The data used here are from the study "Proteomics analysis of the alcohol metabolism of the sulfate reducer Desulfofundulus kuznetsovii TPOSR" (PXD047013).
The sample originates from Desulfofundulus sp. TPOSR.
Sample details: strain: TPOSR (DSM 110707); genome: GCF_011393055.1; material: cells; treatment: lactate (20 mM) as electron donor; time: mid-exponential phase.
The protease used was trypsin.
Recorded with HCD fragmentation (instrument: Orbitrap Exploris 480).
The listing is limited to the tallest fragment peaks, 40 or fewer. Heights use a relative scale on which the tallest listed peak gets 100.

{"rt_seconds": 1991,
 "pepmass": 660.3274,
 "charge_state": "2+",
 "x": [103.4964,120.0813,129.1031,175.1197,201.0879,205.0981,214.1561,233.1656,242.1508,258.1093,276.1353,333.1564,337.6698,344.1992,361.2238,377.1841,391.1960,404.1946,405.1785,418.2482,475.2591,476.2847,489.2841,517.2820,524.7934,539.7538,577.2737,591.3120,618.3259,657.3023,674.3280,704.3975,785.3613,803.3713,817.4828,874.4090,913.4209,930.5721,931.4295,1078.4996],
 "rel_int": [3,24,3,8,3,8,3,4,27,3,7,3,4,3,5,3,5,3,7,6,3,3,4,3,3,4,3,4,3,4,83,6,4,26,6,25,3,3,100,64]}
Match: AGIFGAEPWSER (0.99)
Modifications: none
Chemical formula: C60H86N16O18
Precursor error: +7.3 ppm
Bonds covered: 8 of 11
Measured neutral mass: 1318.640 Da
Order not shown by the fragments: A1-I3, S10-E11
Fragment matches: 175.1197 (y1) | 391.1960 (y3) | 577.2737 (y4) | 674.3280 (y5) | 803.3713 (y6) | 874.4090 (y7) | 931.4295 (y8) | 1078.4996 (y9) | 539.7538 (y9^2+) | 242.1508 (b3) | 517.2820 (b6) | 657.3023 (y5-NH3) | 785.3613 (y6-H2O) | 913.4209 (y8-H2O) | 214.1561 (a3) | 489.2841 (a6) | 201.0879 (int AE) | 205.0981 (int FG) | 258.1093 (int GAE) | 276.1353 (int FGA) | 405.1785 (int FGAE) | 120.0813 (Imm-F)
Probably co-isolated: LVEHKQDVVILLDSITR/3 at m/z 660.05, with 476.2847 (y4) | 591.3120 (y5) | 704.3975 (y6) | 817.4828 (y7) | 930.5721 (y8)